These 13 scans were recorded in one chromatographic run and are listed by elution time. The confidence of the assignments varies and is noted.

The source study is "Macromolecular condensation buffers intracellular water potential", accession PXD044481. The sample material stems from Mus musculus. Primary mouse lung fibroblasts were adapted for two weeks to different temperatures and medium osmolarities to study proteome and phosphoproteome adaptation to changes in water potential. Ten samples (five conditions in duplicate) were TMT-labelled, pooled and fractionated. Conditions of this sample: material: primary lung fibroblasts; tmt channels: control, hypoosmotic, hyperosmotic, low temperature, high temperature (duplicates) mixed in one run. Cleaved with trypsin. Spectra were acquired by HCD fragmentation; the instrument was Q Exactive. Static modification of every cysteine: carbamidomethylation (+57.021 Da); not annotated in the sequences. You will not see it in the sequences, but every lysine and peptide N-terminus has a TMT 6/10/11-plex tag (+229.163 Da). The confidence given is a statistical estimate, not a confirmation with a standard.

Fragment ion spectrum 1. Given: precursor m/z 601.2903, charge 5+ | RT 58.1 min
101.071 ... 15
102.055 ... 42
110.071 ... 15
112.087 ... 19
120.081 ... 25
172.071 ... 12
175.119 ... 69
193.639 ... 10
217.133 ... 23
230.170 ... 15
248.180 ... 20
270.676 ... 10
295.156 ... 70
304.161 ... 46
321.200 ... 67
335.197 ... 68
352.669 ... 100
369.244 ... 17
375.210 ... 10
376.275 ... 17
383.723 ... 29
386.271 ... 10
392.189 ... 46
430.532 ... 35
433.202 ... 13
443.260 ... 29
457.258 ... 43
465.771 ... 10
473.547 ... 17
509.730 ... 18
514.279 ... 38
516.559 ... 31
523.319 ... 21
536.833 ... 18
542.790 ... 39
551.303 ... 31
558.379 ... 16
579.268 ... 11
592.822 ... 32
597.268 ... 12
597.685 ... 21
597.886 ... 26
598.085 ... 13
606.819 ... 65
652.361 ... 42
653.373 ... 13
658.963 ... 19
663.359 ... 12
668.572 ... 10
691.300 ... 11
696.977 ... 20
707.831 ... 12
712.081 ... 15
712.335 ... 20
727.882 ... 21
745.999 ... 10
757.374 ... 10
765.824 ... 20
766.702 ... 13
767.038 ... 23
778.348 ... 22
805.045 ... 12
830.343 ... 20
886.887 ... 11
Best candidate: RPGEPFNGQLEEEDRGQEDREER picked at isotope +1 (0.99)
Monoisotopic mass: 3000.4125 Da
Peaks accounted for: y1 (175.119); y2 (304.161); y3 (433.202); y4(2+) (295.156); y5(2+) (352.669); y8(2+) (509.730); y9(3+) (392.189); y10(3+) (430.532); y11(3+) (473.547); y12(3+) (516.559); y14(3+) (597.268); y16(3+) (658.963); y17(3+) (696.977); y18(3+) (745.999); y19(3+) (778.348); b1 (386.271); b1(2+) (193.639); b3(2+) (270.676); b4(2+) (335.197); b5(2+) (383.723); b6(2+) (457.258); b7(2+) (514.279); b8(2+) (542.790); b9(2+) (606.819); b10(2+) (663.359); b11(2+) (727.882); b18(3+) (766.702); b19(3+) (805.045); y9-17(2+) (579.268); y12-17(2+) (765.824); y13-17(2+) (830.343); y14-17(2+) (886.887); b3-17 (523.319); b4-17 (652.361); b5-17(2+) (375.210); precursor-17(5+) (597.685); internal NG (172.071); imm. Q (101.071); imm. E (102.055); imm. R-17 (112.087); imm. F (120.081); whole tag (230.170); precursor-17(5+) iso1 (597.886); precursor-17(5+) iso2 (598.085); b18(3+) iso1 (767.038)

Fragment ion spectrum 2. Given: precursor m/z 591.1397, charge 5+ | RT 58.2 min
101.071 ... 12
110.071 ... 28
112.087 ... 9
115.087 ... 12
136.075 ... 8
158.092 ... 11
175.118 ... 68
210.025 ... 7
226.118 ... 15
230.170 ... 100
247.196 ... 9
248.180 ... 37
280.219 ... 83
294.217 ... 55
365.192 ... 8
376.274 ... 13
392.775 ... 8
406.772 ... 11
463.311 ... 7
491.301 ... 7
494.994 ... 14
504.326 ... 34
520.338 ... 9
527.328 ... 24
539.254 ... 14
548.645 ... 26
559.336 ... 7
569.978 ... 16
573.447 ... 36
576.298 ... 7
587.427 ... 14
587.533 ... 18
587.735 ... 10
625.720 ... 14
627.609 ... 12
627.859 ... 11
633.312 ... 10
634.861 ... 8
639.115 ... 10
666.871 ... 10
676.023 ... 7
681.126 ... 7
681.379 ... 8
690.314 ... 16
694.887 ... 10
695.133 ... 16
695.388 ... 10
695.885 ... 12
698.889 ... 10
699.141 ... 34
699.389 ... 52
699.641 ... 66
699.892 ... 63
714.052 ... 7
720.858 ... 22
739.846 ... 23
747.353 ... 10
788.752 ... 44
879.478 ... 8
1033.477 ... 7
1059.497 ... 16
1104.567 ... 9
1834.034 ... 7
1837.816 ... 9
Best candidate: KPQLNNKPQRPSQNGCQIR picked at isotope +1 (0.98)
Monoisotopic mass: 2949.6652 Da
Peaks accounted for: y1 (175.118); y5 (633.312); y6 (747.353); y9 (1059.497); y12(2+) (720.858); y15(3+) (676.023); y18(3+) (788.752); b1 (587.427); b1(2+) (294.217); b3(2+) (406.772); b4(2+) (463.311); b5(2+) (520.338); b7(3+) (504.326); y1-17 (158.092); precursor-17(5+) (587.533); imm. Q (101.071); imm. R-17 (112.087); whole tag (230.170); precursor-17(5+) iso1 (587.735)

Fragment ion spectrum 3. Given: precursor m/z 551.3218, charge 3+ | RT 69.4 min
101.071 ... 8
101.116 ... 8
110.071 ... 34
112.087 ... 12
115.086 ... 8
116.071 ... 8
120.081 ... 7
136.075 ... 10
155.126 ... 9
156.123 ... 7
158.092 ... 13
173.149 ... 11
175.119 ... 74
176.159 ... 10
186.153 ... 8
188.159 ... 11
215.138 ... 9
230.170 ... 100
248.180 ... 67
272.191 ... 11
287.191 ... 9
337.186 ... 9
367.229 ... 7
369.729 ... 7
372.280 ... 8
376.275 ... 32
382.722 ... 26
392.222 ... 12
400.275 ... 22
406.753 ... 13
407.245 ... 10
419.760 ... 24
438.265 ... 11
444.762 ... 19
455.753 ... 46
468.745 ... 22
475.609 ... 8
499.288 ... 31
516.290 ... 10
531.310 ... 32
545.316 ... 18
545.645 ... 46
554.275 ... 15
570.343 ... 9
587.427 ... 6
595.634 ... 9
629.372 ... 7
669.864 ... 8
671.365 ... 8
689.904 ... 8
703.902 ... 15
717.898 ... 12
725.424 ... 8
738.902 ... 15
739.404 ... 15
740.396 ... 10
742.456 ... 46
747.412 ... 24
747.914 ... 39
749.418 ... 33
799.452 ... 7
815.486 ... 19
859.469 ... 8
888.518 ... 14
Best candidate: KEGDLLAAQAR, carrying a sodium ion in place of a proton (+21.982 Da) at an undetermined site (0.90)
Peaks accounted for: y1 (175.119); y5 (516.290); y6 (629.372); y7 (742.456); y9(2+) (468.745); b1 (587.427); b4(2+) (455.753); b9(2+) (703.902); y1-17 (158.092); y7-17 (725.424); precursor-18(3+) (545.316); precursor-17(3+) (545.645); imm. Q (101.071); imm. R-17 (112.087); whole tag (230.170)

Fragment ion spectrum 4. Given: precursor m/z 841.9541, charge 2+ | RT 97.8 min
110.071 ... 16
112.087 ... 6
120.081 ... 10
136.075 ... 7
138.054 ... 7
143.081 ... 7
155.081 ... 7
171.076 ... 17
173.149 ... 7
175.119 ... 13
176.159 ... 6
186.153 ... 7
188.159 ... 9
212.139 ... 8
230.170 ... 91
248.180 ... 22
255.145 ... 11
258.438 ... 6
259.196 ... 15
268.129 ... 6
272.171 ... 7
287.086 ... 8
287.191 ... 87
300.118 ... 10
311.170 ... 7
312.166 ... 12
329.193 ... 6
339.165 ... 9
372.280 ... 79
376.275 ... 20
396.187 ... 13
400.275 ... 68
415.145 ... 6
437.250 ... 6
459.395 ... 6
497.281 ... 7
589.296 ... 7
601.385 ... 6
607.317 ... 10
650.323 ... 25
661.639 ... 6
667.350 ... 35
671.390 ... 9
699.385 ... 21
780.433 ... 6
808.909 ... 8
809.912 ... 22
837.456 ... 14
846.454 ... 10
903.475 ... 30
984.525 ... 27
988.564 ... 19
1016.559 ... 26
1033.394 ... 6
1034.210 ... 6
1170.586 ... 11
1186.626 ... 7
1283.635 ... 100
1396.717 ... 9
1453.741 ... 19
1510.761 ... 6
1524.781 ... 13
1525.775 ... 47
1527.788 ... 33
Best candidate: GLP[+15.9949]GEFGLP[+15.9949]GPAGPR (0.75) / something unlisted (0.25)
Peaks accounted for: y1 (175.119); y2 (272.171); y3 (329.193); y5 (497.281); y7 (667.350); y8 (780.433); y9 (837.456); y10 (984.525); y12 (1170.586); y13 (1283.635); y14 (1396.717); b1 (287.191); b2 (400.275); b5 (699.385); b6 (846.454); b7 (903.475); b8 (1016.559); b10 (1186.626); y2-17 (255.145); y3-17 (312.166); y7-17 (650.323); a1 (259.196); a2 (372.280); a5 (671.390); a8 (988.564); internal P[+15.9949]G-28 (143.081); internal GP (155.081); internal P[+15.9949]G (171.076); internal P[+15.9949]GP (268.129); internal P[+15.9949]GE (300.118); internal P[+15.9949]GPA (339.165); internal P[+15.9949]GPAG (396.187); imm. R-17 (112.087); imm. F (120.081); whole tag (230.170)

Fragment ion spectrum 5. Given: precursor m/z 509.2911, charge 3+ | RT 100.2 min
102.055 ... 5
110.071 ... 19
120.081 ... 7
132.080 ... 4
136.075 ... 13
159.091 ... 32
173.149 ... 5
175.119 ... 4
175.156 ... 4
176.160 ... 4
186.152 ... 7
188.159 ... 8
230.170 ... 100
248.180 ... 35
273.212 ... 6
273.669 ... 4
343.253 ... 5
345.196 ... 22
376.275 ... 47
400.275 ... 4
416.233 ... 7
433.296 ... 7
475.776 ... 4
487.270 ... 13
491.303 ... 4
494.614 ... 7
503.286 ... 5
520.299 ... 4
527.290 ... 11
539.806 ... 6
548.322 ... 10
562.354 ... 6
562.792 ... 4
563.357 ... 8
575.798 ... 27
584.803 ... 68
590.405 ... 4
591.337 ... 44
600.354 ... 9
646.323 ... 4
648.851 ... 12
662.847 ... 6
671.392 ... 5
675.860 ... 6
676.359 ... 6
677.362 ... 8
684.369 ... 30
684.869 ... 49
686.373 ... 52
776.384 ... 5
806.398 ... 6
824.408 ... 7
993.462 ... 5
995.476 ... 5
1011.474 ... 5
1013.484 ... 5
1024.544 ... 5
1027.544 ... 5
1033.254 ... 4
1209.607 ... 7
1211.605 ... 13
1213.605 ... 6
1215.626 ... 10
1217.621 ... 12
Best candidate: unidentified

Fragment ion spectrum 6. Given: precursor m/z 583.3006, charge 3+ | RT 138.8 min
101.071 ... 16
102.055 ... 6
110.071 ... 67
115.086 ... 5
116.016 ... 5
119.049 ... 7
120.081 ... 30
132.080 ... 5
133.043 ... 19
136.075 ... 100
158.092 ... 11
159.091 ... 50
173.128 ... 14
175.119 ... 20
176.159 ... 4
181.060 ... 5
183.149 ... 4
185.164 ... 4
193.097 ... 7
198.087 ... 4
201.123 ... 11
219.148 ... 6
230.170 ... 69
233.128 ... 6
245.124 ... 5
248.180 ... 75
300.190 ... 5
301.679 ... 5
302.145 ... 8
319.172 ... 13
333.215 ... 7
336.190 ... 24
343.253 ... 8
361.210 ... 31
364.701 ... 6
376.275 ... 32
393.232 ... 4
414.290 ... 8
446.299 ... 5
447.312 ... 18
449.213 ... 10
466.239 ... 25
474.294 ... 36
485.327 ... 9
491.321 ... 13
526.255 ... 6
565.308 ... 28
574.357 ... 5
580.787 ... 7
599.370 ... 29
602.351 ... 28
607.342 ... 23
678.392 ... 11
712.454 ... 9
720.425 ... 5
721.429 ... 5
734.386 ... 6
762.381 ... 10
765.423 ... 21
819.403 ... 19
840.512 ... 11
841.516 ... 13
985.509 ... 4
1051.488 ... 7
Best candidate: MLQCGYSIVFGSR picked at isotope +1 (0.99)
Monoisotopic mass: 1745.8796 Da
Peaks accounted for: y1 (175.119); y3 (319.172); y4 (466.239); y5 (565.308); y6 (678.392); y7 (765.423); y9 (985.509); b1 (361.210); b2 (474.294); b3 (602.351); b4 (762.381); b5 (819.403); y1-17 (158.092); y2-17 (245.124); y3-17 (302.145); y4-17 (449.213); b7-18 (1051.488); a1 (333.215); a2 (446.299); a3 (574.357); a4 (734.386); internal SI-28 (173.128); internal SI (201.123); internal SIV (300.190); imm. Q (101.071); imm. F (120.081); imm. C(cam) (133.043); imm. Y (136.075); whole tag (230.170)

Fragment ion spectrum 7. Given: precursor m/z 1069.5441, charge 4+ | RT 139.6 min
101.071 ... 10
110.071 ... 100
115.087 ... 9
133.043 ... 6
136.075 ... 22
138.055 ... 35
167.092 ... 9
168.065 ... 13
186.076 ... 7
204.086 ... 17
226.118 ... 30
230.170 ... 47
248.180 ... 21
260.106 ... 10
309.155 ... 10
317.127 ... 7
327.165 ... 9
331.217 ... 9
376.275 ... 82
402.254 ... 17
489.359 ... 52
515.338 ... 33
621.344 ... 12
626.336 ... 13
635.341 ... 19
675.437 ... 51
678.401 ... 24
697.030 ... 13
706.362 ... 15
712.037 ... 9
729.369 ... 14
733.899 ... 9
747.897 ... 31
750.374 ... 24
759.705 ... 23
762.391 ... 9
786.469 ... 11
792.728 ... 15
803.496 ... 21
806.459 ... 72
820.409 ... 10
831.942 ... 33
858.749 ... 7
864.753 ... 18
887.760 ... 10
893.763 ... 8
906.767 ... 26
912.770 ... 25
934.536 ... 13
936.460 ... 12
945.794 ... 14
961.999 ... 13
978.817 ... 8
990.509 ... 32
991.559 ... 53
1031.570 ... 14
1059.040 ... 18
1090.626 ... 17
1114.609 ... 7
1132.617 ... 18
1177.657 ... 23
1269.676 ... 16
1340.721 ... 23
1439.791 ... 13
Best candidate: TAIYQPQTHPQPAPYGHCVTDSGVVYSVGMQWLK picked at isotope +1 (0.99)
Monoisotopic mass: 4273.1495 Da
Peaks accounted for: y1 (376.275); y2 (489.359); y3 (675.437); y4 (803.496); y5 (934.536); y6 (991.559); y7 (1090.626); y8 (1177.657); y9 (1340.721); y10 (1439.791); b1 (331.217); b2 (402.254); b3 (515.338); b4 (678.401); b5 (806.459); b7 (1031.570); b8 (1132.617); b9 (1269.676); b9(2+) (635.341); b11(2+) (747.897); b13(2+) (831.942); b15(2+) (961.999); b16(2+) (990.509); b17(2+) (1059.040); b17(3+) (706.362); b18(3+) (759.705); b19(3+) (792.728); b21(3+) (864.753); b22(3+) (893.763); b23(3+) (912.770); b24(3+) (945.794); b25(3+) (978.817); y4-17 (786.469); b8-18 (1114.609); b9-18(2+) (626.336); internal QP (226.118); internal CV (260.106); internal PQT-18 (309.155); internal GMQ (317.127); internal PQT (327.165); imm. Q (101.071); imm. H (110.071); imm. C(cam) (133.043); imm. Y (136.075); whole tag (230.170)

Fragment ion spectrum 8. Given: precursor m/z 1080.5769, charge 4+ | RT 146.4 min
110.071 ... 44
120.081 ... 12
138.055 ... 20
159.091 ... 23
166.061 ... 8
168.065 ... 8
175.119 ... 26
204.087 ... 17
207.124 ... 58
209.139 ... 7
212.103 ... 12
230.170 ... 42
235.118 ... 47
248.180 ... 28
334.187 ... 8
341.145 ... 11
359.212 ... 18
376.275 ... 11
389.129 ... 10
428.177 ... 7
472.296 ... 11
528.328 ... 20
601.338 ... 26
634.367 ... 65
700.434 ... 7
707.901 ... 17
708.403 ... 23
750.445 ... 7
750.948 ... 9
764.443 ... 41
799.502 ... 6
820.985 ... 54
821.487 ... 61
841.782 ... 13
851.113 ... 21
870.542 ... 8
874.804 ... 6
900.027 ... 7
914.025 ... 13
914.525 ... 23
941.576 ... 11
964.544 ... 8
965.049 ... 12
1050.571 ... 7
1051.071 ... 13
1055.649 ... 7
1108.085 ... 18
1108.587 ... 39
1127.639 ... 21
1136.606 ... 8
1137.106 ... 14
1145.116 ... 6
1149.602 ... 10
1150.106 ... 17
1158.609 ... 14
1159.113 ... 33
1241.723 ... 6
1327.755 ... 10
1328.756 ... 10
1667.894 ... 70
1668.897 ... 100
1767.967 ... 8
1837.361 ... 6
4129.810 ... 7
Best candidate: EIEPKPDFILWTGDDTPHVPNESLGEAAVLAIVER picked at isotope +3 (0.95)
Monoisotopic mass: 4315.2782 Da
Peaks accounted for: y1 (175.119); y6 (700.434); y7 (799.502); y8 (870.542); y9 (941.576); y11 (1127.639); y13 (1327.755); y16 (1667.894); b1 (359.212); b2 (472.296); b3 (601.338); b5 (1055.649); b5(2+) (528.328); b7(2+) (634.367); b8(2+) (707.901); b9(2+) (764.443); b10(2+) (820.985); b11(2+) (914.025); b12(2+) (964.544); b14(2+) (1050.571); b15(2+) (1108.085); b16(2+) (1158.609); b16-17(2+) (1150.106); internal PH-28 (207.124); internal PN (212.103); internal PH (235.118); internal PHV (334.187); internal PNE (341.145); internal TGDD (389.129); internal PNES (428.177); imm. H (110.071); imm. F (120.081); imm. W (159.091); whole tag (230.170); b8(2+) iso1 (708.403); b10(2+) iso1 (821.487); b11(2+) iso1 (914.525); b12(2+) iso1 (965.049); b14(2+) iso1 (1051.071); b15(2+) iso1 (1108.587); b16(2+) iso1 (1159.113); y13 iso1 (1328.756); y16 iso1 (1668.897)

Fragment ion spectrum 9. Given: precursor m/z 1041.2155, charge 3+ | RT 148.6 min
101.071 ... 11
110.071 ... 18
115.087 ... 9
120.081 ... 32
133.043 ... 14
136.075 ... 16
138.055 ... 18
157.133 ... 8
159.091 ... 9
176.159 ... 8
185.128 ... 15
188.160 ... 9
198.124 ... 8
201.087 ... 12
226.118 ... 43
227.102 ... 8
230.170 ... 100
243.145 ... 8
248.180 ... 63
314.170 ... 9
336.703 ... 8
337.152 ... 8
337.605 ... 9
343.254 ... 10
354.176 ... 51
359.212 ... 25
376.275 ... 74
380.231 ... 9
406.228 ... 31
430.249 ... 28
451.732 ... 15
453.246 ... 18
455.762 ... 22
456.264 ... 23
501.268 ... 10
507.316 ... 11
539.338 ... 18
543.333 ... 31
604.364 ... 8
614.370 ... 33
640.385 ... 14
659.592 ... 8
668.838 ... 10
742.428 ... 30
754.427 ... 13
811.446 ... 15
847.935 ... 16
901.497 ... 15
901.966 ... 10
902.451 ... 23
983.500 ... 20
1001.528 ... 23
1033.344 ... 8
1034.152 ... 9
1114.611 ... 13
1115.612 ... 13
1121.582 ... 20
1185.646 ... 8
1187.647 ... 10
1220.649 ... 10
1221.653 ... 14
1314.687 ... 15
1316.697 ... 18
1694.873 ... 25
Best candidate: not identified

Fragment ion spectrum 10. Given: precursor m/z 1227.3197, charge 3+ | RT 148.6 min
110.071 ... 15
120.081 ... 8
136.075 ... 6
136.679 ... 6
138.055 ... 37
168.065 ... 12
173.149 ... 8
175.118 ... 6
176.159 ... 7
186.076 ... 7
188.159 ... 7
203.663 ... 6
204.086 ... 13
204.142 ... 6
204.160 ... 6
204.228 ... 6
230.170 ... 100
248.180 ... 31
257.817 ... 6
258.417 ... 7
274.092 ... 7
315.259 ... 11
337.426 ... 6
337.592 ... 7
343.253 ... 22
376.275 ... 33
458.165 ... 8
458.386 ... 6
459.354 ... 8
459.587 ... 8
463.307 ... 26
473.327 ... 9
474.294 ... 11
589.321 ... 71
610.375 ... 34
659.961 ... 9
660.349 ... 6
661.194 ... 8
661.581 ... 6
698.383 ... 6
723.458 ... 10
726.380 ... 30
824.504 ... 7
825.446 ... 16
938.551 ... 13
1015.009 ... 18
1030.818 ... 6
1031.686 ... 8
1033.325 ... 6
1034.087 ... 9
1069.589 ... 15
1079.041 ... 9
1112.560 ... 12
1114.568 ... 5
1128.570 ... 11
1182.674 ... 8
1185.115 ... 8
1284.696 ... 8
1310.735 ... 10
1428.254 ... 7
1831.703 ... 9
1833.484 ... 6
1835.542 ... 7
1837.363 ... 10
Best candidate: LMDHVGTEPSMKEDQVIQLMNTIFSK picked at isotope +1 (0.95)
Monoisotopic mass: 3677.9439 Da
Peaks accounted for: y1 (376.275); y2 (463.307); y3 (610.375); y4 (723.458); y5 (824.504); y6 (938.551); y7 (1069.589); y8 (1182.674); y9 (1310.735); b1 (343.253); b2 (474.294); b3 (589.321); b4 (726.380); b5 (825.446); b8 (1112.560); b14(2+) (1015.009); b15(2+) (1079.041); b16(2+) (1128.570); b17(2+) (1185.115); a1 (315.259); a4 (698.383); imm. H (110.071); imm. F (120.081); whole tag (230.170)

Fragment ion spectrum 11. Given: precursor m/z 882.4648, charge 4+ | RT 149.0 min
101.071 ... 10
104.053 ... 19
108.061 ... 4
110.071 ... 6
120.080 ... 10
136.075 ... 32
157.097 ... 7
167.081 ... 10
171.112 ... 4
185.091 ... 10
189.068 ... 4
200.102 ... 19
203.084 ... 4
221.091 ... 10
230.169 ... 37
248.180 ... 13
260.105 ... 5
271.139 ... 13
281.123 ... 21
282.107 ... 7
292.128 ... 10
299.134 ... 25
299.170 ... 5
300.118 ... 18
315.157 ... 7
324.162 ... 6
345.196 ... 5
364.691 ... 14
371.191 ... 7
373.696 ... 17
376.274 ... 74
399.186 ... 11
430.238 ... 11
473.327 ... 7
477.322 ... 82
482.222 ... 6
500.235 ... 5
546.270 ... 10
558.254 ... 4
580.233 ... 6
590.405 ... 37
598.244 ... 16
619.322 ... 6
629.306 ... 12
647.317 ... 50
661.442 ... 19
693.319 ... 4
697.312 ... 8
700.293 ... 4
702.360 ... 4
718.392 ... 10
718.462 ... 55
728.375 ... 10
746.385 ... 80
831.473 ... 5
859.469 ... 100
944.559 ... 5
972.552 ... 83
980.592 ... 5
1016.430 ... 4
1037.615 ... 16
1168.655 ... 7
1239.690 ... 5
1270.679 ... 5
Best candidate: DSNTVLLPSNPSDVTSMVAQAMGVYGALTK picked at isotope +2 (0.98)
Monoisotopic mass: 3523.8308 Da
Peaks accounted for: y1 (376.274); y2 (477.322); y3 (590.405); y4 (661.442); y5 (718.462); y7 (980.592); y8 (1037.615); y9 (1168.655); y10 (1239.690); b1 (345.196); b3 (546.270); b4 (647.317); b5 (746.385); b6 (859.469); b7 (972.552); b10 (1270.679); b4-18 (629.306); b5-18 (728.375); a4 (619.322); a5 (718.392); a6 (831.473); a7 (944.559); internal GV (157.097); internal PS-18 (167.081); internal VA (171.112); internal PS (185.091); internal MG (189.068); internal AQ (200.102); internal AM (203.084); internal YG (221.091); internal AMG (260.105); internal AQA (271.139); internal PSN-18 (281.123); internal PSD-18 (282.107); internal YGA (292.128); internal PSN (299.134); internal VAQ (299.170); internal PSD (300.118); internal PSDV (399.186); internal PSDVT (500.235); internal PSNPSD (598.244); imm. Q (101.071); imm. M (104.053); imm. Y (136.075); whole tag (230.169)

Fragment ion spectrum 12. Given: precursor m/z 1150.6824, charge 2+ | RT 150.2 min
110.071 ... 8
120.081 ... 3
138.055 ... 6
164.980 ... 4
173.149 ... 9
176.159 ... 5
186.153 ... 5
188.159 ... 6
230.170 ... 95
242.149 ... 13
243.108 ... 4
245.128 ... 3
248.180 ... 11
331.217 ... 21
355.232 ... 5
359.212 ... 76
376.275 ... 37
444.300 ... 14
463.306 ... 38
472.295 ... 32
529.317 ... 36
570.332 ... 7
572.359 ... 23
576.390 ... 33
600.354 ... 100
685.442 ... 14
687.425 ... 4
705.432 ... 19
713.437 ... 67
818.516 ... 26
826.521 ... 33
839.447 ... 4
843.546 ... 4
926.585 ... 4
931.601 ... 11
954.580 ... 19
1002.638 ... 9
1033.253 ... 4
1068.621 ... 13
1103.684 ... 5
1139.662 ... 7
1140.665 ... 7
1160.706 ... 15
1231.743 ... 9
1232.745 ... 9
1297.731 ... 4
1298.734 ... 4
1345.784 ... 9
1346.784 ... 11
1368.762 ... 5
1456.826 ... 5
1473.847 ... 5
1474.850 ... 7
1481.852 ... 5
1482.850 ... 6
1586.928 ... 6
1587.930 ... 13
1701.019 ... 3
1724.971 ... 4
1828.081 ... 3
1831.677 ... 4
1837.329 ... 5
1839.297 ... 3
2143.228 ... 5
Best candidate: EIGAILQNAGTAILELSK picked at isotope +1 (0.99)
Monoisotopic mass: 2298.3564 Da
Peaks accounted for: y1 (376.275); y2 (463.306); y3 (576.390); y4 (705.432); y5 (818.516); y6 (931.601); y7 (1002.638); y8 (1103.684); y9 (1160.706); y10 (1231.743); y11 (1345.784); y12 (1473.847); y13 (1586.928); y16 (1828.081); b1 (359.212); b2 (472.295); b3 (529.317); b4 (600.354); b5 (713.437); b6 (826.521); b7 (954.580); b8 (1068.621); b9 (1139.662); b11 (1297.731); b12 (1368.762); b13 (1481.852); y4-18 (687.425); y12-17 (1456.826); a1 (331.217); a2 (444.300); a4 (572.359); a5 (685.442); a7 (926.585); internal LQ (242.149); internal QN (243.108); internal ILQ (355.232); whole tag (230.170); b9 iso1 (1140.665); y10 iso1 (1232.745); b11 iso1 (1298.734); y11 iso1 (1346.784); y12 iso1 (1474.850); b13 iso1 (1482.850); y13 iso1 (1587.930)

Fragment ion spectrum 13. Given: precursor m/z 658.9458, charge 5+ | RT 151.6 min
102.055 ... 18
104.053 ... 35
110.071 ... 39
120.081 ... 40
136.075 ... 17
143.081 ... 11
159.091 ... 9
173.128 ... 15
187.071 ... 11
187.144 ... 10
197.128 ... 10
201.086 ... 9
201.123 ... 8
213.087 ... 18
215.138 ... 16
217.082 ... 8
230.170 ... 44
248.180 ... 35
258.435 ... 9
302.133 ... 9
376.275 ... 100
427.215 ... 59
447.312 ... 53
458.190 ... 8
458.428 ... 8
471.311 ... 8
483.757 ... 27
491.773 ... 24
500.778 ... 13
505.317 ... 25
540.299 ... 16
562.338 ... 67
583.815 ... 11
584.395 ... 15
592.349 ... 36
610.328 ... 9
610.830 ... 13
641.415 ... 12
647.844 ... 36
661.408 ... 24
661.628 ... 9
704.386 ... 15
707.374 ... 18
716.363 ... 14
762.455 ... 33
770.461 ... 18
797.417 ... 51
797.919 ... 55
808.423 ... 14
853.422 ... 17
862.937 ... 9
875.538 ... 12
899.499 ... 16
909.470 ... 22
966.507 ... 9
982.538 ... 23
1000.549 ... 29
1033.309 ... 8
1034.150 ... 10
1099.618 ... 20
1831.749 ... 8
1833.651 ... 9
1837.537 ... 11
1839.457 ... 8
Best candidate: DLEEHIISAGLADMVAAAETITTDSEK picked at isotope +2 (0.99)
Monoisotopic mass: 3287.6848 Da
Peaks accounted for: y1 (376.275); y2 (505.317); y3 (592.349); y4 (707.374); y5 (808.423); y6 (909.470); b4 (716.363); b5 (853.422); b5(2+) (427.215); b6 (966.507); b6(2+) (483.757); b7(2+) (540.299); b8(2+) (583.815); b10(2+) (647.844); b11(2+) (704.386); b13(2+) (797.417); b14(2+) (862.937); b9-18(2+) (610.328); internal AA (143.081); internal IS-28 (173.128); internal AD (187.071); internal TI-28 (187.144); internal TI-18 (197.128); internal AE (201.086); internal IS (201.123); internal TI (215.138); internal TD (217.082); internal AET (302.133); imm. E (102.055); imm. M (104.053); imm. H (110.071); whole tag (230.170); b9-18(2+) iso1 (610.830); b13(2+) iso1 (797.919)